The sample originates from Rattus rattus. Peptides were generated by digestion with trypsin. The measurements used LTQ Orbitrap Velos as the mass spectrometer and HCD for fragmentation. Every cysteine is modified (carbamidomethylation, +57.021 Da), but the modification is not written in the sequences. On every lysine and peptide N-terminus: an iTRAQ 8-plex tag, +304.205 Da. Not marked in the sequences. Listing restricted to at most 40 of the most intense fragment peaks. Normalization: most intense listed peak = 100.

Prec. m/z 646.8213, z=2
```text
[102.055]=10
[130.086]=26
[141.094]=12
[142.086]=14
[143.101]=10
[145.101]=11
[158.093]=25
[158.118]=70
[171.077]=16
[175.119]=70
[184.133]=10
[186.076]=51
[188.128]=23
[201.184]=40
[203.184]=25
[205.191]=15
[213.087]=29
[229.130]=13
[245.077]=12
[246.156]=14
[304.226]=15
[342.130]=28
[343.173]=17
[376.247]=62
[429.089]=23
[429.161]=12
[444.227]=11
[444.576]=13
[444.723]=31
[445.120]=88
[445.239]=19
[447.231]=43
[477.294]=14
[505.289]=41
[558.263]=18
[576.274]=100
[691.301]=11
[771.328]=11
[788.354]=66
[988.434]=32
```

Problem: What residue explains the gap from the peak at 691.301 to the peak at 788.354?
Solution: Subtraction gives 97.053, which matches the residue mass of proline (P) (97.053).

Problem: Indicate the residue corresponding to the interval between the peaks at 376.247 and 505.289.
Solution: A gap of 129.042 fits glutamate (E), residue mass 129.043.

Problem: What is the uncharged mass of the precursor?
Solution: First m/z − 1.00728, then × 2: 1291.628 Da.

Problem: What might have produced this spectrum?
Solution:
1. AEPDESNAR (near certain)

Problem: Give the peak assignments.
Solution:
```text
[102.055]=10 Imm-E
[130.086]=26 ?
[141.094]=12 ?
[142.086]=14 ?
[143.101]=10 ?
[145.101]=11 ?
[158.093]=25 y1-NH3
[158.118]=70 ?
[171.077]=16 ?
[175.119]=70 y1
[184.133]=10 ?
[186.076]=51 ?
[188.128]=23 ?
[201.184]=40 ?
[203.184]=25 ?
[205.191]=15 ?
[213.087]=29 internal PD
[229.130]=13 y2-NH3
[245.077]=12 internal DE
[246.156]=14 y2
[304.226]=15 ?
[342.130]=28 internal EPD
[343.173]=17 y3-NH3
[376.247]=62 b1
[429.089]=23 ?
[429.161]=12 internal PDES
[444.227]=11 ?
[444.576]=13 ?
[444.723]=31 ?
[445.120]=88 ?
[445.239]=19 ?
[447.231]=43 y4
[477.294]=14 a2
[505.289]=41 b2
[558.263]=18 y5-H2O
[576.274]=100 y5
[691.301]=11 y6
[771.328]=11 y7-NH3
[788.354]=66 y7
[988.434]=32 ?
```

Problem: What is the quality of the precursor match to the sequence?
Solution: A theoretical m/z of 646.8228 puts the error at -2.4 ppm.

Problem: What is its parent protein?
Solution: Ubiquitin-conjugating enzyme E2 N (Ube2n, Q9EQX9, Rattus norvegicus), residues 25 to 33 (other genes whose proteins hold it: 1).

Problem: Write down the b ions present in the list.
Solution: b1 and b2.